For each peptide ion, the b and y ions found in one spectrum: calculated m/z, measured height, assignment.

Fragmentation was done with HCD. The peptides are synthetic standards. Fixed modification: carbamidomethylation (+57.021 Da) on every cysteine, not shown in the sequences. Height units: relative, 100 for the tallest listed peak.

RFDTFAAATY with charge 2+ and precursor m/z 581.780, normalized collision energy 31
182.081,65% [y1]
283.129,71% [y2]
334.164,6% [b5(2+)]
354.166,3% [y3]
369.682,23% [b6(2+)]
405.201,13% [b7(2+)]
419.204,12% [b3]
440.719,2% [b8(2+)]
491.243,11% [b9(2+)]
520.251,10% [b4]
667.320,25% [b5]
738.357,68% [b6]
809.394,100% [b7]
880.431,94% [b8]
981.479,22% [b9]

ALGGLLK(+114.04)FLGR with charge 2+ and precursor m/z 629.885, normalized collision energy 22
175.119,10% [y1]
185.128,12% [b2]
232.140,49% [y2]
242.150,3% [b3]
299.171,11% [b4]
345.224,12% [y3]
412.255,26% [b5]
480.803,4% [y7(2+)]
492.293,35% [y4]
509.314,14% [y8(2+)]
525.340,20% [b6]
537.825,100% [y9(2+)]
594.367,11% [y10(2+)]
734.431,45% [y5]
767.477,32% [b7]
847.515,43% [y6]
914.546,11% [b8]
960.599,9% [y7]
1017.620,4% [y8]
1027.630,41% [b9]
1074.642,28% [y9]
1084.651,10% [b10]

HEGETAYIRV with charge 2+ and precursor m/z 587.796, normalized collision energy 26
267.109,65% [b2]
274.187,3% [y2]
324.130,3% [b3]
387.271,3% [y3]
453.173,7% [b4]
529.257,8% [b9(2+)]
550.335,4% [y4]
554.221,3% [b5]
621.372,3% [y5]
625.258,4% [b6]
722.420,11% [y6]
788.321,4% [b7]
851.462,5% [y7]
908.484,100% [y8]
1037.526,58% [y9]

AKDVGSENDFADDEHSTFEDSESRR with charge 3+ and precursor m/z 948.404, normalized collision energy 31
175.119,64% [y1]
200.139,85% [b2]
209.630,3% [y3(2+)]
315.166,100% [b3]
317.667,26% [y5(2+)]
331.220,4% [y2]
375.180,5% [y6(2+)]
414.235,33% [b4]
418.252,22% [y3]
471.256,10% [b5]
513.236,7% [y8(2+)]
563.760,8% [y9(2+)]
607.276,15% [y10(2+)]
634.327,70% [y5]
675.805,27% [y11(2+)]
687.331,8% [b7]
740.327,74% [y12(2+)]
749.354,12% [y6]
797.840,75% [y13(2+)]
855.354,14% [y14(2+)]
878.396,7% [y7]
890.872,22% [y15(2+)]
916.401,12% [b9]
964.406,84% [y16(2+)]
1021.920,14% [y17(2+)]
1025.465,5% [y8]
1078.941,25% [y18(2+)]
1143.463,12% [y19(2+)]
1186.979,26% [y20(2+)]
1213.544,5% [y10]
1215.489,74% [y21(2+)]
1249.533,7% [b12]
1265.023,29% [y22(2+)]
1322.537,36% [y23(2+)]
1350.603,4% [y11]
1364.560,4% [b13]
1479.646,8% [y12]

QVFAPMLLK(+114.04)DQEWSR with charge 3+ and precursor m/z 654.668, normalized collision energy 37
175.119,36% [y1]
228.134,25% [b2]
262.151,17% [y2]
375.203,8% [b3]
448.230,43% [y3]
577.273,30% [y4]
588.294,10% [y8(2+)]
705.331,75% [y5]
758.882,10% [y11(2+)]
787.417,6% [b7]
794.401,7% [y12(2+)]
820.358,100% [y6]
1062.496,86% [y7]
1175.580,49% [y8]
1288.664,34% [y9]
1419.705,11% [y10]